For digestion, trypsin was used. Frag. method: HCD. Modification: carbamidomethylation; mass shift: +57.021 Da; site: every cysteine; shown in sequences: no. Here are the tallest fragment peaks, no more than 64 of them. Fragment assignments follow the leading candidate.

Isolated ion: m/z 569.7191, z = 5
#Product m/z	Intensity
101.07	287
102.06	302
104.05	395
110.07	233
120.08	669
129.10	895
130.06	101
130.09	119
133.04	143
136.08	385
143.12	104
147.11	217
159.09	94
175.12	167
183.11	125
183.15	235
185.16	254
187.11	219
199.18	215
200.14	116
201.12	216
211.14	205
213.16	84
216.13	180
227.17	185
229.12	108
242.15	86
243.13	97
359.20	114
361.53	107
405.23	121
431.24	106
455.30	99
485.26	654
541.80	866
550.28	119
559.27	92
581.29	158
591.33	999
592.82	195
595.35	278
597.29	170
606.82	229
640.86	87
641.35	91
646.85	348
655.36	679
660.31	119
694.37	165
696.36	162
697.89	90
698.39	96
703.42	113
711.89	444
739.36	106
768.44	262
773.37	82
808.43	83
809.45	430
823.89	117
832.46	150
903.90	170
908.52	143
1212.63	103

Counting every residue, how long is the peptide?
24 residues in total.

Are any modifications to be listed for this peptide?
No, none to report.

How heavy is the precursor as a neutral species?
Taking the proton mass 1.00728 off the m/z and then multiplying by 5 gives 2843.559 Da.

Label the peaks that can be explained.
y1+ 175.12, y7++ 405.23, y8++ 485.26, y9++ 541.80, y9+++ 361.53, y10++ 591.33, b2+ 216.13, b5+ 559.27, b9++ 550.28, b10+ 1212.63, b10++ 606.82, b11++ 655.36, b12++ 711.89, b13++ 768.44, b14++ 832.46, y11-NH3++ 646.85, int IP-CO 183.15, int VI-CO 185.16, int LI-CO 199.18, int VE-CO 201.12, int IP 211.14, int VI 213.16, int LI 227.17, int VE 229.12, int IQ 242.15, immonium Q 101.07, immonium E 102.06, immonium H 110.07, immonium F 120.08, immonium C(cam) 133.04

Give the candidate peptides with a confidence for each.
1. SKVEDFKQHIPLIQVICNPGLRPR | 99%

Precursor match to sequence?
Against the calculated m/z of 569.7191, the error is 0.0 ppm.

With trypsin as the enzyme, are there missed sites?
2, after K2 and K7.

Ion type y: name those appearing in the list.
y1, y7, y8, y9 and y10.

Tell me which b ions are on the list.
b2, b5, b9, b10, b11, b12, b13 and b14.